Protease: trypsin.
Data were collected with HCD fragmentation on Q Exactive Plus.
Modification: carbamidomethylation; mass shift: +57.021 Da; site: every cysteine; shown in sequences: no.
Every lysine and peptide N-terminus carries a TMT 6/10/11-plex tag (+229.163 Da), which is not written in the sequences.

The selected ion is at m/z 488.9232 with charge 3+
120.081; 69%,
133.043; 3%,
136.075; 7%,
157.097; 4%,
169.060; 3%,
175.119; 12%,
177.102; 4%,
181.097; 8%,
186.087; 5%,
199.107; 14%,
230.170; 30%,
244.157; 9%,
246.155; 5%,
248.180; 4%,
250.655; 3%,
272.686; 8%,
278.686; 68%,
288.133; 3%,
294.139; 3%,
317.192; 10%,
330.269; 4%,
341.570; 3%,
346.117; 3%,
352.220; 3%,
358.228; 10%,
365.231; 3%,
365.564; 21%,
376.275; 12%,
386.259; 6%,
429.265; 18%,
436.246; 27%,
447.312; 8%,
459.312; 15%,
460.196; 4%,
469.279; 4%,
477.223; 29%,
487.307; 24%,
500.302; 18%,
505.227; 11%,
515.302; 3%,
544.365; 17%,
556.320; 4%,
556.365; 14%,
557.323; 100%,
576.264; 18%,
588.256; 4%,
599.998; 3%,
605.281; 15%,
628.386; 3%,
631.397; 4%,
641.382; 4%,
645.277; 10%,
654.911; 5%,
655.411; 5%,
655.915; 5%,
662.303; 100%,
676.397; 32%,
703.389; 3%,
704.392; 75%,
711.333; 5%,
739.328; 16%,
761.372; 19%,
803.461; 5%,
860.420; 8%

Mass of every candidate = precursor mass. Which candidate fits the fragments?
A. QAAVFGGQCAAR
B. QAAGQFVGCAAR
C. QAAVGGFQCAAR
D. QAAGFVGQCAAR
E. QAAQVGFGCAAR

Candidate D: QAAGFVGQCAAR.

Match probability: 99%
Matched peaks: {"175.119": "y1", "246.155": "y2", "317.192": "y3", "477.223": "y4", "605.281": "y5", "662.303": "y6", "761.372": "y7", "358.228": "b1", "429.265": "b2", "500.302": "b3", "557.323": "b4", "704.392": "b5", "803.461": "b6", "460.196": "y4-NH3", "588.256": "y5-NH3", "645.277": "y6-NH3", "676.397": "a5", "157.097": "int. VG", "186.087": "int. GQ", "346.117": "int. GQC", "120.081": "imm(F)", "133.043": "imm(C(cam))", "230.170": "intact tag"}